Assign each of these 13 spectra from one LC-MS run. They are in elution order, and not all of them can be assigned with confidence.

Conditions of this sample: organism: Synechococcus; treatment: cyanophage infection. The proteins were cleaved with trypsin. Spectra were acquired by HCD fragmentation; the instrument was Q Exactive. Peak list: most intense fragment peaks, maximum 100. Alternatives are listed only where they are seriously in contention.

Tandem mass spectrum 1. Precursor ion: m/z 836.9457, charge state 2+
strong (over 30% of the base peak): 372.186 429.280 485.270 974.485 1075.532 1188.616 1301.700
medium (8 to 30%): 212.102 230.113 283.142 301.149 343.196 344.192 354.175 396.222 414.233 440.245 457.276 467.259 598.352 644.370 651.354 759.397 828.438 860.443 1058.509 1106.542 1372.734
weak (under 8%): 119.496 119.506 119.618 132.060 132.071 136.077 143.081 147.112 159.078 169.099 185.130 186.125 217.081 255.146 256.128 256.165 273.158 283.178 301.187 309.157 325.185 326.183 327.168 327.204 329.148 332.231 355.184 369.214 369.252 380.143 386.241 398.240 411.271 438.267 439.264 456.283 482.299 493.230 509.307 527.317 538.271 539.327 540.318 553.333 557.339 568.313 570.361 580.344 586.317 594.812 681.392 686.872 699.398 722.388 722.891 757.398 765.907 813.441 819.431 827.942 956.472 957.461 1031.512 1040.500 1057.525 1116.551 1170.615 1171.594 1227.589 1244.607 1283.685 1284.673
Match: AASAALITNTNSQPK[Carboxymethyl]K
Match probability: 0.70
Alternatives: other, probability 0.30
Fragment ions:
- y9, 1075.532
- y10, 1188.616
- b6, 485.270
- b5, 372.186
- y11, 1301.700
- y8, 974.485
- b6-H2O, 467.259
- b4-H2O, 283.142
- b4, 301.149
- b3, 230.113
- b7, 598.352
- y7, 860.443
- a6, 457.276
- b5-H2O, 354.175
- y12, 1372.734
- y9-NH3, 1058.509
- b3-H2O, 212.102
- parent-NH3 2+, 828.438
- y11 2+, 651.354
- internal-SAAL, 343.196
- a5, 344.192
- y6, 759.397
- y12 2+, 686.872
- y14 2+, 765.907
- b7-H2O, 580.344
- y10-NH3, 1171.594
- parent-H2O 2+, 827.942
- y9-H2O, 1057.525
- b2, 143.081
- b8, 699.398
- internal-AAL, 256.165
- y8-NH3, 957.461
- y11-NH3, 1284.673
- a7, 570.361
- b8-H2O, 681.392
- y13 2+ M+1, 722.891
- y10-H2O, 1170.615
- y13 2+, 722.388
- y10 2+, 594.812
- y1, 147.112
- y14-NH3 2+, 757.398
- y11-H2O, 1283.685
- y8-H2O, 956.472
- b9, 813.441
- y9 2+, 538.271

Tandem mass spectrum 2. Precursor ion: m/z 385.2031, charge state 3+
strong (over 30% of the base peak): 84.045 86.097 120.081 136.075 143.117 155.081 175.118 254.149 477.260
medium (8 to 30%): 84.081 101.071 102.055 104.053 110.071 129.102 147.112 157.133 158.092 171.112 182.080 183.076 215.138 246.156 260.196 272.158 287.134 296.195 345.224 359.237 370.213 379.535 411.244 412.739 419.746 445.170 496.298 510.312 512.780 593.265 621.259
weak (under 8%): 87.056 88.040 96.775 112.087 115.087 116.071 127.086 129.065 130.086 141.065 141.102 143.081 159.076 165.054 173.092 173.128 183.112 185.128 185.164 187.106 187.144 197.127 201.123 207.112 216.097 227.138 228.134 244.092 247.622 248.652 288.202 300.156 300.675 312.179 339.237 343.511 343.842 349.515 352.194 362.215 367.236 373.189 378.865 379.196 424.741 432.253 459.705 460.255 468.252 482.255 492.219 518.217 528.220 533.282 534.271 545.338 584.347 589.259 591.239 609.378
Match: EADVH[Carbamidomethyl]LSVAR
Match probability: 0.90
Mass error: -1.1 ppm
Fragment ions:
- imm. L/I, 86.097
- y8 2+, 477.260
- y1, 175.118
- imm. E-H2O, 84.045
- y7 2+, 419.746
- y6 2+, 370.213
- imm. H, 110.071
- a1, 102.055
- b2-H2O, 183.076
- y3, 345.224
- y9 2+, 512.780
- y2, 246.156
- y1-NH3, 158.092
- parent-H2O 3+, 379.196
- imm. D, 88.040
- y4, 432.253
- imm. R-NH3, 112.087
- y8-H2O 2+, 468.252
- y5, 545.338
- a2, 173.092

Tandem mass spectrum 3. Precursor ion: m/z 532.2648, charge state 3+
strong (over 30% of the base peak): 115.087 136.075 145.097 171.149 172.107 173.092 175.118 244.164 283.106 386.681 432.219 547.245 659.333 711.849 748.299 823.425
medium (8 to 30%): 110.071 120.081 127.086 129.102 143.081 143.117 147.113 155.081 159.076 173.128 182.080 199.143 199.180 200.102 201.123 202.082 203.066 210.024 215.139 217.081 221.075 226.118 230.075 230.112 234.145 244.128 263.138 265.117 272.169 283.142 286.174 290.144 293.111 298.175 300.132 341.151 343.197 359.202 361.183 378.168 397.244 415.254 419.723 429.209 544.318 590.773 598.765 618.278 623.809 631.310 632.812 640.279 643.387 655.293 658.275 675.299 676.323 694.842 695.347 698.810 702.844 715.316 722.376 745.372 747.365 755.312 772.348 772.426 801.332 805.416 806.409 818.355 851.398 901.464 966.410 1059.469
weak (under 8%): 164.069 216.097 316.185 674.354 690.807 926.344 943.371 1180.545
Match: TAASGGSK[Carbamidomethyl]RPGFSLDS
Match probability: 0.35
Alternatives: other, probability 0.65
Fragment ions:
- a2, 145.097
- b2, 173.092
- y14 2+, 711.849
- y12-H2O 2+, 623.809
- b3-H2O, 226.118
- y14-H2O 2+, 702.844
- y13 2+, 676.323
- internal-AAS, 230.112
- b2-H2O, 155.081
- imm. F, 120.081
- b15 2+, 745.372
- y2, 221.075
- y15 2+, 747.365
- internal-SGG, 202.082
- y2-H2O, 203.066
- y12 2+, 632.812
- b13 2+, 631.310
- b3, 244.128
- internal-ASG, 216.097

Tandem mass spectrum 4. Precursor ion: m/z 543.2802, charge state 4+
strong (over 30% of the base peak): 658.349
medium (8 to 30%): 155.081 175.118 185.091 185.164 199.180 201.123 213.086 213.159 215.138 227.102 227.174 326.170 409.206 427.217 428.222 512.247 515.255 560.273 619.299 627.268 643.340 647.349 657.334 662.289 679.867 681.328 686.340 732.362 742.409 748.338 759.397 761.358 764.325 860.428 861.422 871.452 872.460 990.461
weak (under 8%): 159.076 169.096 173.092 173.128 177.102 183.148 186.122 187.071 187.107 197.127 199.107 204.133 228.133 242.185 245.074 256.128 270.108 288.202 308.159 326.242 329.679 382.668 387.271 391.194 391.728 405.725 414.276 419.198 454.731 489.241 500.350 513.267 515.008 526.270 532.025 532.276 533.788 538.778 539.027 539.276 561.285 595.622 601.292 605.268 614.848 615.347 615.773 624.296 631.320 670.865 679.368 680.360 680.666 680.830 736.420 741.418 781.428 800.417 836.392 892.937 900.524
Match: ISK[Carbamidomethyl]LSSHLQQNIHDYSSR
Match probability: 0.70
Alternatives: [Carbamidomethyl]-ISKLSSHLQQNIHDYSSR, probability 0.15; other, probability 0.15
Same sequence; the site is what is uncertain.
Fragment ions under the best match:
- y17 3+, 686.340
- y1, 175.118
- y5, 627.268
- y16 3+, 657.334
- y17 4+ M+1, 515.255
- y4, 512.247
- y6, 764.325
- b2, 201.123
- b11 2+, 647.349
- y11 2+ M+1, 681.328
- y10-NH3 2+, 615.773
- y6 2+, 382.668
- y11 2+, 680.830
- y17 4+, 515.008
- y15 3+, 595.622
- a2, 173.128
- y14 2+, 836.392
- parent-NH3 4+, 539.027
- y10 2+, 624.296
- parent-NH3 4+ M+1, 539.276
- y15 2+, 892.937
- parent-H2O 4+, 538.778
- b7 2+, 405.725

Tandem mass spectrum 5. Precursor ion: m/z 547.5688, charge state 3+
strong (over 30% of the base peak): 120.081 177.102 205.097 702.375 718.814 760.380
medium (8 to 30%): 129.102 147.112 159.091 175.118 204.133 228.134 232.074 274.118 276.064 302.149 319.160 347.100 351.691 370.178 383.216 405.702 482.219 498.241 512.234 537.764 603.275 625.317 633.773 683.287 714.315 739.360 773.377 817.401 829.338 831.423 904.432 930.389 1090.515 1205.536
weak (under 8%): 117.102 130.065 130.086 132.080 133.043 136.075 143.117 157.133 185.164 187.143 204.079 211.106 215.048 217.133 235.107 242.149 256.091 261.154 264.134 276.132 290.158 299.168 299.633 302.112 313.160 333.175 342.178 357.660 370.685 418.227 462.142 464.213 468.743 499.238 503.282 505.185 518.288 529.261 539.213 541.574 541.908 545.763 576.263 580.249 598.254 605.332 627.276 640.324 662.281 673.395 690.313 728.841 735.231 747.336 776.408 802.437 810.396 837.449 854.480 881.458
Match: GFAC[Carbamidomethyl]DWSDPSK[Carbamidomethyl]GEK
Match probability: 0.65
Alternatives: GFAC[Carbamidomethyl]DWSDPSKGE[Carbamidomethyl]K, probability 0.10; other, probability 0.25
Same sequence; the site is what is uncertain.
Fragment ions under the best match:
- a2, 177.102
- imm. F, 120.081
- y6, 702.375
- b2, 205.097
- y12 2+, 718.814
- y8, 904.432
- y6 2+, 351.691
- b12 2+, 683.287
- internal-AC[Carbamidomethyl]D, 347.100
- y1-H2O, 129.102
- y7, 817.401
- y1, 147.112
- y10 2+, 603.275
- internal-AC[Carbamidomethyl], 232.074
- internal-C[Carbamidomethyl]D, 276.064
- y10, 1205.536
- imm. W, 159.091
- y9, 1090.515
- internal-WS, 274.118
- internal-DW, 302.112
- y9 2+, 545.763
- y3, 333.175
- imm. C(cam), 133.043
- y1-NH3, 130.086
- b3, 276.132
- parent-H2O 3+ M+1, 541.908
- y5, 605.332
- internal-AC[Carbamidomethyl]-CO, 204.079
- parent-H2O 3+, 541.574
- y4, 518.288
- internal-C[Carbamidomethyl]DW, 462.142

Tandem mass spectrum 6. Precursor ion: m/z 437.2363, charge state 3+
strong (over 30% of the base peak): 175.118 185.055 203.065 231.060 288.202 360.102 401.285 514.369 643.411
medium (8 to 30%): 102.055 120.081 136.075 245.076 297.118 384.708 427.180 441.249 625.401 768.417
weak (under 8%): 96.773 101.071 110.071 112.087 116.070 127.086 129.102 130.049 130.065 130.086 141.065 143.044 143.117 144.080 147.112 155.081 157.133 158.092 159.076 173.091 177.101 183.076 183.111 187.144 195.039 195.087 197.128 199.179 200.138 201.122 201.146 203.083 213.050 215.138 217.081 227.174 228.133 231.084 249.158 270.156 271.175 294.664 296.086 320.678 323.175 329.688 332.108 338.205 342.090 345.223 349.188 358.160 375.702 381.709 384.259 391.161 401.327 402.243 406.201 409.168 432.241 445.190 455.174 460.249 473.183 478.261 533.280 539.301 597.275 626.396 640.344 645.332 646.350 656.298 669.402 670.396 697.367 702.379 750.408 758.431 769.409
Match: EANLLAGTHGIGR isolated at M+1
Match probability: 0.85
Alternatives: other, probability 0.15
Fragment ions:
- y1, 175.118
- y8 2+, 384.708
- a1, 102.055
- y9 2+, 441.249
- y8, 768.417
- b3-H2O, 297.118
- y5 2+, 270.156
- y7 2+, 349.188
- y4, 402.243
- b2-H2O, 183.076
- y7, 697.367
- y8-H2O 2+, 375.702
- a2, 173.091
- imm. H, 110.071
- y5, 539.301
- y9-H2O 2+, 432.241
- imm. R-NH3, 112.087
- y1-NH3, 158.092
- y8-H2O, 750.408
- y6 2+, 320.678
- y3, 345.223
- y6, 640.344

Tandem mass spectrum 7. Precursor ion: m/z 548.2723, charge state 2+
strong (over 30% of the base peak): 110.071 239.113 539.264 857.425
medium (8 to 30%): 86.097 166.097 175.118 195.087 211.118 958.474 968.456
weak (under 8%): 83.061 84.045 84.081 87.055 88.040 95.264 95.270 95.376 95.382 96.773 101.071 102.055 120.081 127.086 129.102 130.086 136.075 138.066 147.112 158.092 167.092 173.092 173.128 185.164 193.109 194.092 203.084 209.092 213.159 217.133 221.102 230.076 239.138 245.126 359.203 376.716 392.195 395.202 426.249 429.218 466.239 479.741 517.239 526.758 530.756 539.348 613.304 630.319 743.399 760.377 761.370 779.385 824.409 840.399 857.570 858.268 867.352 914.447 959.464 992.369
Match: HTPFFAGYR
Match probability: 0.99
Mass error: +0.3 ppm
Fragment ions:
- y7, 857.425
- imm. H, 110.071
- b2, 239.113
- parent-H2O 2+, 539.264
- a2, 211.118
- y8, 958.474
- y1, 175.118
- imm. F, 120.081
- y6, 760.377
- y5, 613.304
- y4, 466.239
- y7 2+, 429.218
- imm. Y, 136.075
- y1-NH3, 158.092
- y8 2+, 479.741
- b2-H2O, 221.102
- y3, 395.202
- internal-PFF, 392.195
- y7-NH3, 840.399
- internal-PF-CO, 217.133
- internal-PF, 245.126

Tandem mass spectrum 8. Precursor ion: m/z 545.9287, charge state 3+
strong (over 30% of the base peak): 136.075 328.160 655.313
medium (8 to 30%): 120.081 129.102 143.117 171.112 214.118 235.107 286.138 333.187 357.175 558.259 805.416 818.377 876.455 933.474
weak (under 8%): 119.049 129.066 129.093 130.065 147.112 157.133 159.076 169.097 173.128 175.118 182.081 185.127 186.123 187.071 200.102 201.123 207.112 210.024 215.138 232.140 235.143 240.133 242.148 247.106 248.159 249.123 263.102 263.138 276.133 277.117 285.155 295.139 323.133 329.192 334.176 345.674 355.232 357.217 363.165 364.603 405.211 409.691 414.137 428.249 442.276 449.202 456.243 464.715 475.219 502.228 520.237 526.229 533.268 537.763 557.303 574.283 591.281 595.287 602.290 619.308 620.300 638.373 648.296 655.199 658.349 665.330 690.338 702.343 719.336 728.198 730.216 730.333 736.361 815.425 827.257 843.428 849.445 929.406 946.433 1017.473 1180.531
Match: AVDAVYAQYPN[Ammonia-loss]GATGR
Match probability: 0.70
Alternatives: other, probability 0.30
Fragment ions:
- y7, 655.313
- imm. Y, 136.075
- y7 2+, 328.160
- a2, 143.117
- y8, 818.377
- b3, 286.138
- b4, 357.175
- b2, 171.112
- y6, 558.259
- internal-YA, 235.107
- y3, 333.187
- y10, 1017.473
- y9, 946.433
- b5, 456.243
- internal-YAQ, 363.165
- b6, 619.308
- y8 2+, 409.691
- internal-DA, 187.071
- y1, 175.118
- b7, 690.338
- internal-AQ, 200.102
- internal-DAVY, 449.202
- y11, 1180.531
- internal-YA-CO, 207.112
- y9-NH3, 929.406
- a5, 428.249
- internal-PN[Ammonia-loss]GA, 323.133
- internal-VY-CO, 235.143
- internal-AVYA, 405.211
- internal-TG, 159.076
- internal-AVY, 334.176
- y9-H2O 2+, 464.715
- internal-VY, 263.138
- internal-YAQY, 526.229
- y2, 232.140
- internal-GA, 129.066

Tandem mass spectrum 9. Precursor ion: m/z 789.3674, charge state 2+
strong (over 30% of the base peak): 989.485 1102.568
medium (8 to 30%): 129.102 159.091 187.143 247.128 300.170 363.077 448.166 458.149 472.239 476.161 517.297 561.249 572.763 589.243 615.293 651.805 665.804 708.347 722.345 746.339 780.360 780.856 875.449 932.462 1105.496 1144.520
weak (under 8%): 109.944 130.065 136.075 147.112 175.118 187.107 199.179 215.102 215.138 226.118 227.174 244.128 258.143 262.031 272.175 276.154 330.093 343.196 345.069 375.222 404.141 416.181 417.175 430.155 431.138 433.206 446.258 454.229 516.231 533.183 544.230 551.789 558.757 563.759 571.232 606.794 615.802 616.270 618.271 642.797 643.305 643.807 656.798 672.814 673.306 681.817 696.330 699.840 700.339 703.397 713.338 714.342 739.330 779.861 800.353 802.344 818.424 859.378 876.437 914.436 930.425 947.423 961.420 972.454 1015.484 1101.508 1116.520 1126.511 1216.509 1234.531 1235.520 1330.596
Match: VDKEGTFHTEWLD isolated at M+1
Match probability: 0.99
Fragment ions:
- b11 2+, 665.804
- b12 2+, 722.345
- parent-H2O 2+ M+2, 780.856
- y2, 247.128
- b10, 1144.520
- imm. W, 159.091
- b10 2+, 572.763
- parent-H2O 2+ M+1, 780.360
- b4, 472.239
- y9, 1105.496
- y11-NH3 2+, 673.306
- y11 2+, 681.817
- b11-H2O 2+, 656.798
- b8, 914.436
- y10, 1234.531
- parent-H2O 2+, 779.861
- b12-H2O 2+, 713.338
- y6, 800.353
- b11, 1330.596
- internal-TEW, 417.175
- y3, 433.206
- b2, 215.102
- y11-H2O 2+, 672.814
- b10-H2O 2+, 563.759
- b3, 343.196
- y12 2+, 739.330
- b10-H2O, 1126.511
- a2, 187.107
- b9, 1015.484
- b4-H2O, 454.229
- y7, 947.423
- a10, 1116.520

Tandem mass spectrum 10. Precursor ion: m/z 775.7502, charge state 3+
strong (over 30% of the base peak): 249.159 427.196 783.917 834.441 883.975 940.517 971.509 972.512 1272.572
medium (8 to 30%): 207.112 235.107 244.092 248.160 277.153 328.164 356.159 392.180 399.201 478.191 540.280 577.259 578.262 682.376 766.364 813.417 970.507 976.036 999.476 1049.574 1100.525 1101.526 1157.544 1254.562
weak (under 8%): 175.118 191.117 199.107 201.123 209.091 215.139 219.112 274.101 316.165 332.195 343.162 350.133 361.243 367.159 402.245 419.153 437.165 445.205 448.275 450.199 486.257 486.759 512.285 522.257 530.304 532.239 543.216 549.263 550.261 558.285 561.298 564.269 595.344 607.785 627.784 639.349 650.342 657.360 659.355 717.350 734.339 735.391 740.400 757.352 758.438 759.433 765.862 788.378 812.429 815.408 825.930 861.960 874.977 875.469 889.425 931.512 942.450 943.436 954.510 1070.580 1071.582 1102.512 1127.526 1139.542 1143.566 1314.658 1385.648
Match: EPFALVTPGIRPQGTSVGDQVR isolated at M+1
Match probability: 0.99
Fragment ions:
- y16 2+, 834.441
- y17 2+, 883.975
- y15 2+, 783.917
- b4-H2O, 427.196
- y18 2+, 940.517
- b5-H2O, 540.280
- y19 2+, 976.036
- b3-H2O, 356.159
- y20 2+, 1049.574
- y3, 402.245
- y1, 175.118
- b5, 558.285
- b4, 445.205
- b6-H2O, 639.349
- internal-PFA, 316.165
- y17-NH3 2+, 875.469
- b6, 657.360
- a2, 199.107
- b7-H2O, 740.400
- y14 2+, 735.391
- y16-NH3 2+, 825.930
- y12 2+, 650.342
- internal-FAL, 332.195
- y17-H2O 2+, 874.977
- internal-DQV, 343.162
- b2-H2O, 209.091
- y18-H2O 2+, 931.512
- y11, 1143.566

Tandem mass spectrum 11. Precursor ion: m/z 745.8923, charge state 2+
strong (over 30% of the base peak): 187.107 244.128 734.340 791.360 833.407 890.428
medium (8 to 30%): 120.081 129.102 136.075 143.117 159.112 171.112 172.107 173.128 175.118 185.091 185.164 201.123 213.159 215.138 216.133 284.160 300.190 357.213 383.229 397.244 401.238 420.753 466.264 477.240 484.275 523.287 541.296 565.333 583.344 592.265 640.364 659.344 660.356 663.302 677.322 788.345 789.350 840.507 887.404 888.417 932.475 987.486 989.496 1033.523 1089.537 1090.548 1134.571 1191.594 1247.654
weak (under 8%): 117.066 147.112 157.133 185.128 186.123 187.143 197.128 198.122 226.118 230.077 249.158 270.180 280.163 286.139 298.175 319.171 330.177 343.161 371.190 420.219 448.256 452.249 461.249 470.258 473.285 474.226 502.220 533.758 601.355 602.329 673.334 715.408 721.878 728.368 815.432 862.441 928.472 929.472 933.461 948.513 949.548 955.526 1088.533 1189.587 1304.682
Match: SVITTVVGAAD[Carbamidomethyl]SASR
Match probability: 0.50
Alternatives: other, probability 0.50
Fragment ions:
- y9, 890.428
- y8, 791.360
- y7, 734.340
- b2, 187.107
- y10, 989.496
- y1, 175.118
- b5-H2O, 484.275
- y6, 663.302
- b6-H2O, 583.344
- y12, 1191.594
- a2, 159.112
- y11, 1090.548
- b3, 300.190
- internal-TVVG, 357.213
- b4, 401.238
- y5, 592.265
- b4-H2O, 383.229
- y4, 420.219
- b6, 601.355
- y13, 1304.682

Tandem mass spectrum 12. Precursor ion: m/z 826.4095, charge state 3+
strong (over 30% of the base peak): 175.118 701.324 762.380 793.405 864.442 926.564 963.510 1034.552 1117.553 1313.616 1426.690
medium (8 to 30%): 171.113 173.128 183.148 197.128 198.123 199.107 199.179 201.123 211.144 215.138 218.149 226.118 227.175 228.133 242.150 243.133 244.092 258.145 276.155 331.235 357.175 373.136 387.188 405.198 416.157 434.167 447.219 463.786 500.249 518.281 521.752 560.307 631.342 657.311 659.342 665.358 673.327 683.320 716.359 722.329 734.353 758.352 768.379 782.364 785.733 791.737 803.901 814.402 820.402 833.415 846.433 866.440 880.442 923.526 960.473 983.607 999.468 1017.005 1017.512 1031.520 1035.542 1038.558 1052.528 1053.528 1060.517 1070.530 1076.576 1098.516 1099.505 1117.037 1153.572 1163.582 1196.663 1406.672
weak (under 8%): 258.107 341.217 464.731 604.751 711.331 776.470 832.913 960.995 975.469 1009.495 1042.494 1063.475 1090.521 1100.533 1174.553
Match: AGGTM[Oxidation]PAVLNAANEEAVAQFLEEK isolated at M+1
Match probability: 0.99
Fragment ions:
- y7, 864.442
- b14, 1313.616
- y9, 1034.552
- y8, 963.510
- b8, 701.324
- y6, 793.405
- b5, 434.167
- y5, 665.358
- y3-H2O, 387.188
- b12, 1070.530
- b9, 814.402
- b12-H2O M+1, 1053.528
- y10, 1163.582
- y9-NH3, 1017.512
- b5-H2O, 416.157
- a8, 673.327
- b11, 999.468
- internal-AVA, 242.150
- y7-H2O, 846.433
- y4, 518.281
- y3, 405.198
- y12, 1406.672
- b12-H2O, 1052.528
- parent-NH3 3+, 820.402
- y2-H2O, 258.145
- y2, 276.155
- b8-H2O, 683.320
- internal-NEE, 373.136
- y22 2+, 1174.553

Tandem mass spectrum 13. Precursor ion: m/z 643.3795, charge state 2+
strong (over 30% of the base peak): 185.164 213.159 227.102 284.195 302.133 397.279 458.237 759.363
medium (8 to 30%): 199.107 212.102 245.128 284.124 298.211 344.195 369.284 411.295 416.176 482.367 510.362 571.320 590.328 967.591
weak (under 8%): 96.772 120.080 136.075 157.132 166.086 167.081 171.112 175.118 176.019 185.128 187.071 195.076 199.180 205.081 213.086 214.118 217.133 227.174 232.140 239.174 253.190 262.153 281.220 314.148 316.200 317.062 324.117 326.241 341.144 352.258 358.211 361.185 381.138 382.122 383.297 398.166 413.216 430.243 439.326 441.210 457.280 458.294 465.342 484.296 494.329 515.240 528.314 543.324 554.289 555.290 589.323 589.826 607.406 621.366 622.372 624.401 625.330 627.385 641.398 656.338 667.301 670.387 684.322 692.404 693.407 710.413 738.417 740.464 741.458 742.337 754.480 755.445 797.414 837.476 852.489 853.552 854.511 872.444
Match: IIALLPFVNPEG isolated at M+3
Match probability: 0.99
Fragment ions:
- y3, 302.133
- y7, 759.363
- internal-PFVN, 458.237
- y4, 416.176
- b3, 298.211
- b4, 411.295
- internal-PFV, 344.195
- y3-H2O, 284.124
- y8, 872.444
- y2-H2O, 187.071
- internal-NPE, 341.144
- imm. F, 120.080
- y2, 205.081
- b2, 227.174
- internal-LPFV, 457.280
- internal-PFVNP, 555.290
- y4-H2O, 398.166
- a4, 383.297
- a2, 199.180
- y7-NH3, 742.337
- y5, 515.240
- internal-FVN, 361.185
- internal-LPF, 358.211